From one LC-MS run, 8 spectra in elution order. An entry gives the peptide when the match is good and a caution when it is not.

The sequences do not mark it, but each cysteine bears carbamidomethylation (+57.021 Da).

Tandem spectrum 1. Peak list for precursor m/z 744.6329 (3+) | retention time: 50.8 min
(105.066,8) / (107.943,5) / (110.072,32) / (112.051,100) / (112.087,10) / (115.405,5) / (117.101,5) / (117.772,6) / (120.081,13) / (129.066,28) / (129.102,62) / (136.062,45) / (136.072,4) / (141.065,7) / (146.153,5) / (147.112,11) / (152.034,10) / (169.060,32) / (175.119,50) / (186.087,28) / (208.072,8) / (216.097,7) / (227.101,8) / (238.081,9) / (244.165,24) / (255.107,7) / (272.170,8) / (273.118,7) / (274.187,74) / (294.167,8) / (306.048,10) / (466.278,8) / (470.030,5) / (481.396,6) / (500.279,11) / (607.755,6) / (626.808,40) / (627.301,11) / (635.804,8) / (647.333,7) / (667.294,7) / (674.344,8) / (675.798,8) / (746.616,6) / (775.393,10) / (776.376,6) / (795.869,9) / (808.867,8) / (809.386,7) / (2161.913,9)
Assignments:
- 110.072: Imm-H
- 112.087: Imm-R-NH3
- 169.060: b2-NH3
- 175.119: y1
- 186.087: b2
- 255.107: b3-H2O
- 273.118: b3
- 274.187: y2
- 500.279: y4
- 626.808: y11-H3PO4^2+
- 674.344: y6
- 675.798: y11^2+
- 775.393: y7
Top hit: GQSQTS(+79.97)PDHRS(+79.97)DTSSPEVR as its M+1 isotope (confidence 0.65) / GQSQT(+79.97)SPDHRS(+79.97)DTSSPEVR as its M+1 isotope (confidence 0.10) / GQSQT(+79.97)S(+79.97)PDHRSDTSSPEVR as its M+1 isotope (confidence 0.05)
Species: Homo sapiens; Neutral mass: 2230.877 Da (M+1 peak)

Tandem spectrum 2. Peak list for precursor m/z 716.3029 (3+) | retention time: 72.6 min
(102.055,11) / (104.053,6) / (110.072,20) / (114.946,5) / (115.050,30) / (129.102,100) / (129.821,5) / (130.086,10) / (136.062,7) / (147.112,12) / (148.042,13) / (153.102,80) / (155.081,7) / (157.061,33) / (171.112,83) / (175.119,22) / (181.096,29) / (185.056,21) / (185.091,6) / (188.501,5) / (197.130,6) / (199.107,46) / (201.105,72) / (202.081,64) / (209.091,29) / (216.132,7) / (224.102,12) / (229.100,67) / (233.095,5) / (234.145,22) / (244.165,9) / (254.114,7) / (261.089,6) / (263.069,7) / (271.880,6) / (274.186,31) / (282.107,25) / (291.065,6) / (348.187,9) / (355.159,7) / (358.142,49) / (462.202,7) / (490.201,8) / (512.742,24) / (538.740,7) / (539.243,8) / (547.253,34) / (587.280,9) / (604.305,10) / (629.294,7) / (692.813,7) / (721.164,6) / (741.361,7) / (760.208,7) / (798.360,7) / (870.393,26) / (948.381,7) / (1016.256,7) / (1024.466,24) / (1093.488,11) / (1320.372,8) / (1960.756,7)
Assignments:
- 102.055: Imm-E
- 104.053: Imm-M
- 110.072: Imm-H
- 129.102: y1-H2O
- 130.086: y1-NH3
- 147.112: y1
- 185.056: b2-NH3
- 202.081: b2
- 216.132: y2-H2O
- 234.145: y2
- 282.107: b3-NH3
- 348.187: y3
- 358.142: PME internal
- 512.742: y9^2+
- 547.253: y10-H3PO4^2+
- 587.280: y5-NH3
- 604.305: y5
- 741.361: y6
- 1093.488: y10-H3PO4
Top hit: SNPTPMEPTS(+79.97)PGEHQQNSK as its M+1 isotope (confidence 0.98)
Species: Homo sapiens; Neutral mass: 2145.887 Da (M+1 peak); Order taken from the database: S1-N2, P3-S10, P11-E13

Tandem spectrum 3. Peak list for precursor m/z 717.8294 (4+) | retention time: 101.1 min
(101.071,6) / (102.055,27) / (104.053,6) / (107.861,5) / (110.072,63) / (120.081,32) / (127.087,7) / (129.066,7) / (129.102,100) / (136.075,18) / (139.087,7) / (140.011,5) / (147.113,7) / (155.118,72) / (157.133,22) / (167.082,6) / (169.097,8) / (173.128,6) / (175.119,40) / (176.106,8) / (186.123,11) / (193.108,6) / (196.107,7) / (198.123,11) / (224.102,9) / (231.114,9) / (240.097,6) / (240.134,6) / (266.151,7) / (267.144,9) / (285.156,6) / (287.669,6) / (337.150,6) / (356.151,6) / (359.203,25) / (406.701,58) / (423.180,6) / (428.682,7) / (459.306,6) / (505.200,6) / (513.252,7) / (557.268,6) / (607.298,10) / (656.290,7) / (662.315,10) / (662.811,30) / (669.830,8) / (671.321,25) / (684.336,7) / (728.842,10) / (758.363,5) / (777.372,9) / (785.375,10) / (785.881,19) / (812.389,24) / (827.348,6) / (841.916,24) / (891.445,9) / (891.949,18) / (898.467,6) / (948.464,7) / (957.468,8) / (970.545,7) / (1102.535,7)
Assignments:
- 101.071: Imm-Q
- 104.053: Imm-M
- 110.072: Imm-H
- 175.119: y1
- 186.123: KG internal
- 231.114: MV internal
- 240.097: b4-NH3^2+
- 359.203: y3
- 406.701: y6^2+
- 423.180: PGHM internal
- 428.682: b8-H3PO4^2+
- 607.298: y10^2+
- 662.315: y11-H2O^2+
- 662.811: y11-NH3^2+
- 671.321: y11^2+
- 728.842: y12^2+
- 785.375: y13^2+
- 785.881: y13^2+ iso1
- 812.389: y6
- 827.348: b14^2+
- 841.916: y14^2+
- 891.445: y15^2+
- 891.949: y15^2+ iso1
- 948.464: y16-NH3^2+
- 1102.535: y19^2+
Top hit: IS(+79.97)SKS(+79.97)PGHMVILDQTKGDHCRPSR as its M+2 isotope (confidence 0.45) / ISS(+79.97)KS(+79.97)PGHMVILDQTKGDHCRPSR as its M+2 isotope (confidence 0.35) / IS(+79.97)S(+79.97)KSPGHMVILDQTKGDHCRPSR as its M+2 isotope (confidence 0.10)
Species: Homo sapiens; Neutral mass: 2867.288 Da (M+2 peak)

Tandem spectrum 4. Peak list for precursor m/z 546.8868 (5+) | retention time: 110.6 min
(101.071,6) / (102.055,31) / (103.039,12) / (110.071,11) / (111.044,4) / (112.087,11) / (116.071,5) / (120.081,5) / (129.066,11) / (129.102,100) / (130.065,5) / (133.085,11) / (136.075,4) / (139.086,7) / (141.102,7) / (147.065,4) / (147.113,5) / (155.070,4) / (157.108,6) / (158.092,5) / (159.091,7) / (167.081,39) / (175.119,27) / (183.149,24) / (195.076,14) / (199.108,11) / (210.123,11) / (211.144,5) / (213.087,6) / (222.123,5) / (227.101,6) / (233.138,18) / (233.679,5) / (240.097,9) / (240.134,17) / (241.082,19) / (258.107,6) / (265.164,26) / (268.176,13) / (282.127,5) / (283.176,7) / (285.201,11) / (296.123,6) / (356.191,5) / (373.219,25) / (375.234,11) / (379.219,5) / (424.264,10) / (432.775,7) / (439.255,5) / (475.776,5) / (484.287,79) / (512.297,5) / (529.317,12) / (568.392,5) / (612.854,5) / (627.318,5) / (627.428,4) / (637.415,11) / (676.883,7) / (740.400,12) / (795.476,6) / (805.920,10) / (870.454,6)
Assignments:
- 101.071: Imm-Q
- 102.055: Imm-E
- 112.087: Imm-R-NH3
- 157.108: y1-H2O
- 158.092: y1-NH3
- 175.119: y1
- 265.164: y4^2+
- 268.176: b2-NH3
- 285.201: b2
- 356.191: y3-NH3
- 373.219: y3
- 379.219: y6^2+
- 439.255: PILD internal
- 475.776: y8-NH3^2+
- 484.287: y8^2+
- 512.297: y4-NH3
- 529.317: y4
- 568.392: b5
- 612.854: y10^2+
- 627.318: y5-NH3
- 637.415: b6-H2O
- 676.883: y11^2+
- 740.400: y6-NH3
- 795.476: b8-H3PO4
- 805.920: y13^2+
- 870.454: y14^2+
Top hit: KRILGSAS(+79.97)PEEEQEKPILDRPTR as its M+1 isotope (confidence 0.65) / KRILGS(+79.97)ASPEEEQEKPILDRPTR as its M+1 isotope (confidence 0.35)
Species: Homo sapiens; Neutral mass: 2729.398 Da (M+1 peak)

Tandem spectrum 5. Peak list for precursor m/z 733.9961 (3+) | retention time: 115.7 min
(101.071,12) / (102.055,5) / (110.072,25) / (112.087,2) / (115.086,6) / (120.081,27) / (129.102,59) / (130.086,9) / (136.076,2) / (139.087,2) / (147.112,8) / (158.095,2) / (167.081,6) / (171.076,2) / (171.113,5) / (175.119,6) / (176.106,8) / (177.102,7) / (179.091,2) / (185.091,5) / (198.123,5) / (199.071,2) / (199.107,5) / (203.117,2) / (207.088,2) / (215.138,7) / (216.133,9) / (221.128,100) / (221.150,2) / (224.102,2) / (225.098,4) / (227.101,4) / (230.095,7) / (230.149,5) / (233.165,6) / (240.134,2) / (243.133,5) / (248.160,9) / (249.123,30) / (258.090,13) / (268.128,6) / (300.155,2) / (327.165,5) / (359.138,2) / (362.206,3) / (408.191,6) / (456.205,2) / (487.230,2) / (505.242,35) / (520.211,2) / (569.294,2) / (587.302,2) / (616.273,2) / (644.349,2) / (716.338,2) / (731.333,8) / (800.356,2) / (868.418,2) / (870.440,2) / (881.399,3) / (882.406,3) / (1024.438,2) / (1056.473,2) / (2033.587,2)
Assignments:
- 102.055: Imm-E
- 110.072: Imm-H
- 120.081: Imm-F
- 129.102: y1-H2O
- 130.086: y1-NH3
- 147.112: y1
- 198.123: SK-H2O internal
- 199.107: PE-CO internal
- 207.088: SH-H2O internal
- 215.138: LE-CO internal
- 216.133: SK internal
- 221.128: a2
- 225.098: SH internal
- 227.101: PE internal
- 230.095: PC-CO internal
- 230.149: y2-H2O
- 243.133: LE internal
- 248.160: y2
- 249.123: b2
- 258.090: PC internal
- 359.138: PCT internal
- 362.206: b3
- 408.191: y3
- 487.230: y4-H2O
- 505.242: y4
- 616.273: y5-H2O
- 731.333: y6
- 800.356: y7-H3PO4
Top hit: TFLESKEELSHS(+79.97)PEPCTK as its M+1 isotope (confidence 0.90) / TFLESKEELS(+79.97)HSPEPCTK as its M+1 isotope (confidence 0.10)
Species: Homo sapiens; Neutral mass: 2198.966 Da (M+1 peak); Order taken from the database: T1-F2, E4-S12, P13-E14

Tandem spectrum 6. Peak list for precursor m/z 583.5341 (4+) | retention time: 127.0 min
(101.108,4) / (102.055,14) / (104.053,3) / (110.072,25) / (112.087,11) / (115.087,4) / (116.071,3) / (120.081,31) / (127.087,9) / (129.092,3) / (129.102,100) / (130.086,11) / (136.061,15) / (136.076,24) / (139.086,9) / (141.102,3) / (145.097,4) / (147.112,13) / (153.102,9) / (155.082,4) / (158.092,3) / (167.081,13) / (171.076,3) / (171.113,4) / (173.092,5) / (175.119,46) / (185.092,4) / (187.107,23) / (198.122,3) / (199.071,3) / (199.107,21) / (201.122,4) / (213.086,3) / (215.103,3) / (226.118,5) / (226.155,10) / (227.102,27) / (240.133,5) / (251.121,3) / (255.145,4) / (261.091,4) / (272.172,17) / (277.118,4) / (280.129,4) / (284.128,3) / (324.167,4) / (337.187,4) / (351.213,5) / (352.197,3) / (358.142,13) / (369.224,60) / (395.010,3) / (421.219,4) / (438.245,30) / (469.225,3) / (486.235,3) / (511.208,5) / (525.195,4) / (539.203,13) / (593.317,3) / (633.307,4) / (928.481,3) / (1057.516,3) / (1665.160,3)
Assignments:
- 101.108: a1
- 102.055: Imm-E
- 104.053: Imm-M
- 112.087: Imm-R-NH3
- 120.081: Imm-F
- 158.092: y1-NH3
- 175.119: y1
- 226.155: b2
- 251.121: y6^3+
- 255.145: y2-NH3
- 272.172: y2
- 280.129: y7^3+
- 337.187: b3-H2O
- 351.213: y3-H2O
- 352.197: y3-NH3
- 358.142: PEM internal
- 369.224: y3
- 438.245: y4-H3PO4
- 486.235: b4
- 593.317: y11-H3PO4^2+
- 633.307: b5
- 928.481: y9-H3PO4
- 1057.516: y10-H3PO4
Top hit: KPEMFETAIKESTSSKS(+79.97)PPR as its M+1 isotope (confidence 0.85)
Species: Homo sapiens; Neutral mass: 2330.107 Da (M+1 peak); Order taken from the database: K1-P2, E3-M4, E6-T13, S15-S17

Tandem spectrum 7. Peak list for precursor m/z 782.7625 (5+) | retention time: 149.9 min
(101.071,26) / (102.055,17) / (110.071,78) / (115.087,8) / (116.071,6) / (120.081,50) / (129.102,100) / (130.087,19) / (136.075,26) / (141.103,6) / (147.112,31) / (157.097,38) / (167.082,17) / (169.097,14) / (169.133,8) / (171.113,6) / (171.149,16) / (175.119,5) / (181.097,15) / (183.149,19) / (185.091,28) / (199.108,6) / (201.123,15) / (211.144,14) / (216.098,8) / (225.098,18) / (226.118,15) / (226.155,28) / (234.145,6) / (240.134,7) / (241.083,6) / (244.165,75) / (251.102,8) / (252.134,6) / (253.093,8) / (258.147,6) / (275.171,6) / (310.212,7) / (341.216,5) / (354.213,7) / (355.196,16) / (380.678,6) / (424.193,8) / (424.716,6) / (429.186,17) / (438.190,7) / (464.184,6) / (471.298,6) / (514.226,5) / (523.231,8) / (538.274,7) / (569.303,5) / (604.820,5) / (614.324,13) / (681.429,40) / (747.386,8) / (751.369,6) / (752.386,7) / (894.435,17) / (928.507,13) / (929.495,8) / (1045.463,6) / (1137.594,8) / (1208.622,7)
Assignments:
- 101.071: Imm-Q
- 110.071: Imm-H
- 120.081: Imm-F
- 129.102: y1-H2O
- 130.087: y1-NH3
- 147.112: y1
- 157.097: a2
- 167.082: b2-H2O
- 171.113: PT-CO internal
- 181.097: PT-H2O internal
- 183.149: PI-CO internal
- 185.091: b2
- 199.108: PT internal
- 211.144: PI internal
- 225.098: SH internal
- 226.118: PQ internal
- 226.155: y2-H2O
- 244.165: y2
- 253.093: DH internal
- 310.212: PIV internal
- 341.216: y6^2+
- 354.213: y3-H2O
- 355.196: y3-NH3
- 429.186: b8-H2O^2+
- 438.190: b8^2+
- 471.298: y4
- 514.226: b5
- 523.231: b10-H3PO4^2+
- 569.303: y10^2+
- 604.820: y11^2+
- 614.324: PSSSVR internal
- 681.429: y6
- 1137.594: y10
- 1208.622: y11
Top hit: SPQNSHSHST(+79.97)PSSSVRPNS(+79.97)PSPTALAFGDHPIVQPK as its M+1 isotope (confidence 0.10) / SPQNSHSHST(+79.97)PSSSVRPNSPS(+79.97)PTALAFGDHPIVQPK as its M+1 isotope (confidence 0.10) / SPQNSHS(+79.97)HSTPSSSVRPNS(+79.97)PSPTALAFGDHPIVQPK as its M+1 isotope (confidence 0.05) / SPQNSHS(+79.97)HSTPSSSVRPNSPS(+79.97)PTALAFGDHPIVQPK as its M+1 isotope (confidence 0.05)
Neutral mass: 3908.776 Da (M+1 peak)

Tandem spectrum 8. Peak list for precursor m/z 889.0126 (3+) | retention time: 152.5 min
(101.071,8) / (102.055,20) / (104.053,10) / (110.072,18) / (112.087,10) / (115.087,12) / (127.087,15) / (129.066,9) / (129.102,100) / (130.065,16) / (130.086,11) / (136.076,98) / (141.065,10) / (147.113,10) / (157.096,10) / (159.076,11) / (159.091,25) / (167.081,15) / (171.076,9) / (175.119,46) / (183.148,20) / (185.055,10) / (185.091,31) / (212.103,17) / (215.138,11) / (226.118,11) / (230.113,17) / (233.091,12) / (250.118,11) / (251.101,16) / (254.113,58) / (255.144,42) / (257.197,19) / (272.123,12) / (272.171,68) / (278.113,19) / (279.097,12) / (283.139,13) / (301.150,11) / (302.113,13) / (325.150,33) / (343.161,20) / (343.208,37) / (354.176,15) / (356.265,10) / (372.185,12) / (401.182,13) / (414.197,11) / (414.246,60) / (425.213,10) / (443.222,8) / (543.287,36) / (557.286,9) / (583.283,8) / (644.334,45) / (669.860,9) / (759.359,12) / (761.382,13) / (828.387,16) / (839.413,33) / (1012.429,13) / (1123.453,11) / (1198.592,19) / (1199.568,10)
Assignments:
- 102.055: Imm-E
- 112.087: Imm-R-NH3
- 129.102: b2^2+
- 136.076: Imm-Y
- 159.091: Imm-W
- 175.119: y1
- 250.118: YN-CO internal
- 251.101: DY-CO internal
- 254.113: EAA-H2O internal
- 255.144: y2-NH3
- 257.197: b2
- 272.123: EAA internal
- 272.171: y2
- 278.113: YN internal
- 279.097: DY internal
- 302.113: WD internal
- 343.208: y3
- 356.265: b3
- 401.182: VWD internal
- 414.246: y4
- 543.287: y5
- 644.334: y6
- 759.359: y7
- 828.387: y8-H3PO4
Top hit: KKVWDYNYDDES(+79.97)DS(+79.97)DTEAAPR as its M+1 isotope (confidence 0.45) / KKVWDYNY(+79.97)DDESDS(+79.97)DTEAAPR as its M+1 isotope (confidence 0.25) / KKVWDY(+79.97)NYDDESDS(+79.97)DTEAAPR as its M+1 isotope (confidence 0.25)
Species: Homo sapiens; Neutral mass: 2664.016 Da (M+1 peak)

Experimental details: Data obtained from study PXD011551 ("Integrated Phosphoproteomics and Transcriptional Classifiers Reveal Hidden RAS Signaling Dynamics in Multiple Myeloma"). The biological material was derived from Homo sapiens. Phosphoproteomics of human multiple myeloma cell lines to study RAS-related signaling. Here two lines, MM.1S and AMO-1, are profiled in three biological replicates each, label-free. Cells lysed in guanidine HCl, trypsin digested, desalted on C18, phosphopeptides enriched by Fe3+-IMAC; nanoLC 3.5 h gradient on C18, Q Exactive Plus, data-dependent HCD, label-free. Conditions of this sample: health: multiple myeloma; strain: MM.1S; extract: phosphopeptide enrichment (Fe3+-IMAC). Proteins were digested with trypsin. These are HCD spectra acquired on Q Exactive Plus.